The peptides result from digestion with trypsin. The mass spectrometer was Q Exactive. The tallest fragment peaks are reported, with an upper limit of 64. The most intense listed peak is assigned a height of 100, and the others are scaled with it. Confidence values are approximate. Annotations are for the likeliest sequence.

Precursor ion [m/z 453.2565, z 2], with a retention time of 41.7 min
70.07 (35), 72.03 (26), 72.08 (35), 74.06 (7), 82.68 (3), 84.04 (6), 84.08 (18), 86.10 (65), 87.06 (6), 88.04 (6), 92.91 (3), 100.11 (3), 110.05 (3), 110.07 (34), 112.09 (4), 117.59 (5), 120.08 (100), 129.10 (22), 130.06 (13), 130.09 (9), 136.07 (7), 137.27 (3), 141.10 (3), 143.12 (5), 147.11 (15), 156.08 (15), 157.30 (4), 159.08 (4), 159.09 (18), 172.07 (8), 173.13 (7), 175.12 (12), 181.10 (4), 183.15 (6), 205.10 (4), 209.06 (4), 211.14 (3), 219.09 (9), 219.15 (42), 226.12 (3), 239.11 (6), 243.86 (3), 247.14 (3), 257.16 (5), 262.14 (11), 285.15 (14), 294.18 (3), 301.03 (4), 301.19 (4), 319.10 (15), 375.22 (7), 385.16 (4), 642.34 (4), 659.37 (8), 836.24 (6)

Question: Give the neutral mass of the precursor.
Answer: 904.498 Da [(m/z − 1.00728) × 2].

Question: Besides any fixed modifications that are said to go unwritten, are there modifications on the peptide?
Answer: No modification to report.

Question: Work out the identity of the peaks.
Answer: 72.08 = imm. V, 84.08 = imm. K-NH3, 86.10 = imm. L/I, 87.06 = imm. N, 88.04 = imm. D, 120.08 = imm. F, 129.10 = y1-H2O, 130.09 = y1-NH3, 147.11 = y1, 172.07 = internal NG, 219.15 = a2, 247.14 = b2, 262.14 = y2, 285.15 = internal NGL, 375.22 = y3, 642.34 = y6-NH3, 659.37 = y6

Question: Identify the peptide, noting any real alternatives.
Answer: FVNGLLDK (fairly high, 90%)

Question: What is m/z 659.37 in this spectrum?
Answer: Peak m/z 659.37 -> y6: the last 6 residues (NGLLDK), charge 1+.

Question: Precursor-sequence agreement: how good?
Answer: Since the calculated m/z is 453.2582, the error works out to -3.7 ppm.

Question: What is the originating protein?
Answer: Transcription antitermination protein NusB (nusB, A0A0K2GAV3), residues 120 to 127.